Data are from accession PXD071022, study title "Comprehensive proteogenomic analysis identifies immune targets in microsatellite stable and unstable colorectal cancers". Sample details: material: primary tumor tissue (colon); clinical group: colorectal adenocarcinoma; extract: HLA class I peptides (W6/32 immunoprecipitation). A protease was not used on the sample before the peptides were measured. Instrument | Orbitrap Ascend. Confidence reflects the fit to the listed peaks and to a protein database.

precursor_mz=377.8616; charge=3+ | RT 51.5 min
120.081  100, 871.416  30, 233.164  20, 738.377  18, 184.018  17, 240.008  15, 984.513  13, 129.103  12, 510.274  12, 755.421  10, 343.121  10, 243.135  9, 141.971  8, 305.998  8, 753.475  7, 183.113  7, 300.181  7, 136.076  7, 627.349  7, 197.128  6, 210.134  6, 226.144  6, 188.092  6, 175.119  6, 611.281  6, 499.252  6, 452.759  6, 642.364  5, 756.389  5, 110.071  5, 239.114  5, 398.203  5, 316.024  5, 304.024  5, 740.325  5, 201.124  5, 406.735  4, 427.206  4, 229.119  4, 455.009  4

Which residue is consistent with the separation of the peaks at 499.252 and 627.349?
Subtraction gives 128.097, which matches the residue mass of lysine (K) (128.095).

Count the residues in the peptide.
Length: 9 residues.

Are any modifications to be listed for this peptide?
The answer is no.

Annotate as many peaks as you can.
y3 +HEL	398.203
y4 +T	499.252
y5 +K	627.349
y6 +E	756.389
y8 +LD	984.513
b7	871.416
y2-18	243.135
y6-18	738.377
b7-18^2+	427.206
a2	233.164
internal-LD-28	201.124
internal-LD	229.119
internal-TH	239.114
immonium H	110.071
immonium F	120.081

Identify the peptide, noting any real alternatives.
FLDEKTHEL [secure]

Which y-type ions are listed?
y3, y4, y5, y6 and y8.

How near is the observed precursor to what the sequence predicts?
That is an error of +1.9 ppm, since the calculated m/z is 377.8609.